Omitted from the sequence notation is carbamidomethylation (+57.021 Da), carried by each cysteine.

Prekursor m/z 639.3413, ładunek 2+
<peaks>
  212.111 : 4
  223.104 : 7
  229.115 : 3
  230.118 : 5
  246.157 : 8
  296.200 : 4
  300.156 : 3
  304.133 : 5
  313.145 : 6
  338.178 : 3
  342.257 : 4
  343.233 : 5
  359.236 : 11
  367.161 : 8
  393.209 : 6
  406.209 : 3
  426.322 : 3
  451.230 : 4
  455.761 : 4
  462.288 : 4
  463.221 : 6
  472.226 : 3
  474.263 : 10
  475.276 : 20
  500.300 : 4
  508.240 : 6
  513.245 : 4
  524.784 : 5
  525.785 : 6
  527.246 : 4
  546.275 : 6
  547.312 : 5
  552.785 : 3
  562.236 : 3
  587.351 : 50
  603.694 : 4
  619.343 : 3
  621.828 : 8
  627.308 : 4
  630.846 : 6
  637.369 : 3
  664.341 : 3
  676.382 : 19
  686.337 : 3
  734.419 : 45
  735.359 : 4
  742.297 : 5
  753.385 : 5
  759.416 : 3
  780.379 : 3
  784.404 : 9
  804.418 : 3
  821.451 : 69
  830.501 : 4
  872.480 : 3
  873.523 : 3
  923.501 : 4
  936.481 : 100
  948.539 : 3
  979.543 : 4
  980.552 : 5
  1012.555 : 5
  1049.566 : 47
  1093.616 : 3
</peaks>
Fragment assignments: b2 (229.115); y2 (246.157); internal-DLA (300.156); y3 (359.236); internal-LDSF (463.221); y4 (474.263); y5 (587.351); y6 (734.419); b7 (804.418); y7 (821.451); y8 (936.481); y9 (1049.566)
Top candidate: EVLDSFLDLAR (confidence 99%)
PTMs: none
Precursor mass error: +1.4 ppm
Matched intensity: 58%
Cleavages seen: 8 of 10
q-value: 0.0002
Observed mass: 1276.668 Da
Stretches of unproven order: E1-V2, A10-R11

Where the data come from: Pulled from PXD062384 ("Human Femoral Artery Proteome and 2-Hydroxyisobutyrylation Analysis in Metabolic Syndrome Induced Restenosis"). Taxon: Homo sapiens. enzyme=trypsin. The instrument used was timsTOF Pro. Fragment m/z values are singly charged equivalents where a charge could be assigned, and as recorded otherwise.